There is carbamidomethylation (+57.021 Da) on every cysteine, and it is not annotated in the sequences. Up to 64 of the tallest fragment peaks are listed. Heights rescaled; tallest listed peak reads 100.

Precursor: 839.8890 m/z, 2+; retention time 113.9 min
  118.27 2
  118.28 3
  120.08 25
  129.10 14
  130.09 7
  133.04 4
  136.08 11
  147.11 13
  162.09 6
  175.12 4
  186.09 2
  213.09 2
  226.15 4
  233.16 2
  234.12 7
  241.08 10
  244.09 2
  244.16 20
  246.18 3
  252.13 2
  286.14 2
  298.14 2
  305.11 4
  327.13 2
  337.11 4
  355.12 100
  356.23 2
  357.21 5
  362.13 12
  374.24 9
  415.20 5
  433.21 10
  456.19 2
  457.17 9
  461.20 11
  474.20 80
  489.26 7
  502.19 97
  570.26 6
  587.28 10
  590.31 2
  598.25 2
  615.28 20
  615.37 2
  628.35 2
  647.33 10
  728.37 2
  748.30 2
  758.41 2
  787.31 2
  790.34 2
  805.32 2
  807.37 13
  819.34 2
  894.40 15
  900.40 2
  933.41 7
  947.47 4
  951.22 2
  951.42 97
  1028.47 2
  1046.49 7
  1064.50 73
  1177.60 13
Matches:
  [Gln->pyro-Glu]-QENFILGSCGTDQVK, probability 99%
Modifications: cyclisation to pyroglutamate on the N-terminus; Intensity explained: 81%; Protein match: Protein rogdi homolog (Rogdi, Q3TDK6)
Interpreted peaks: imm. F (120.08), y1-H2O (129.10), y1-NH3 (130.09), imm. C(cam) (133.04), y1 (147.11), a2 (213.09), b2 (241.08), internal EN (244.09), y2 (246.18), a3 (327.13), b3-H2O (337.11), b3 (355.12), y3-H2O (356.23), y3-NH3 (357.21), y3 (374.24), a4 (474.20), y4 (489.26), b4 (502.19), a5 (587.28), y5 (590.31), b5-NH3 (598.25), b5 (615.28), y6 (647.33), y7-NH3 (790.34), y7 (807.37), y8 (894.40), y9-H2O (933.41), y9 (951.42), y10-H2O (1046.49), y10 (1064.50), y11 (1177.60)

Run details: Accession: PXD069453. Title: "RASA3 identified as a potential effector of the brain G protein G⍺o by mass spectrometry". Sample species: Mus musculus. Digestion enzyme: trypsin. Setup: Q Exactive Plus, HCD.